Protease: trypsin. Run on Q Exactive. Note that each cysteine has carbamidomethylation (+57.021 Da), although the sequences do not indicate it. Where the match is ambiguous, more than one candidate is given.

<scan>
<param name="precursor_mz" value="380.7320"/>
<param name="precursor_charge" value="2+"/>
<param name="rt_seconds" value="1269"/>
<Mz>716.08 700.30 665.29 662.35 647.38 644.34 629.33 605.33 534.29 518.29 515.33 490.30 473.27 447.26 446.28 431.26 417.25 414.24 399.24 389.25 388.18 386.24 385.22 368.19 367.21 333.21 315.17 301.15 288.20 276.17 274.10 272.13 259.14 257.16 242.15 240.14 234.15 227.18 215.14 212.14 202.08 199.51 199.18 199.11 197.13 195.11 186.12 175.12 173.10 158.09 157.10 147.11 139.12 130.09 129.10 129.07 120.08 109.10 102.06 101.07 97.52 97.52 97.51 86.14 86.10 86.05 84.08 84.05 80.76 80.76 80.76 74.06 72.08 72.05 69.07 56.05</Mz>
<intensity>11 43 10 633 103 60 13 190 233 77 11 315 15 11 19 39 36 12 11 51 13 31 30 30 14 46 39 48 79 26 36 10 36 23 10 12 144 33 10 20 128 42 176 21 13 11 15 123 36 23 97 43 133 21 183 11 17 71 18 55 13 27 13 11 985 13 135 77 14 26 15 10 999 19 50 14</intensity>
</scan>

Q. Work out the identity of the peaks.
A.
  147.11 y1 +K
  234.15 y2 +S
  333.21 y3 +V
  447.26 y4 +N
  534.29 y5 +S
  647.38 y6 +L
  227.18 b2 +IL
  129.10 y1-18
  130.09 y1-17
  199.18 a2
  202.08 int. SN
  301.15 int. SNV
  315.17 int. LSN
  388.18 int. SNVS
  414.24 int. LSNV
  72.08 immonium V
  84.08 immonium K-17
  86.10 immonium L/I

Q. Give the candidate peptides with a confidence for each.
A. ILSNVSK
Estimated confidence: 0.98
Close rivals: none found
Probable second peptide in the scan: VGDTLTR (2+), giving b2 157.10, y1 175.12, b3 272.13, y2 276.17, y3 389.25, y4 490.30, y5 605.33, y6 662.35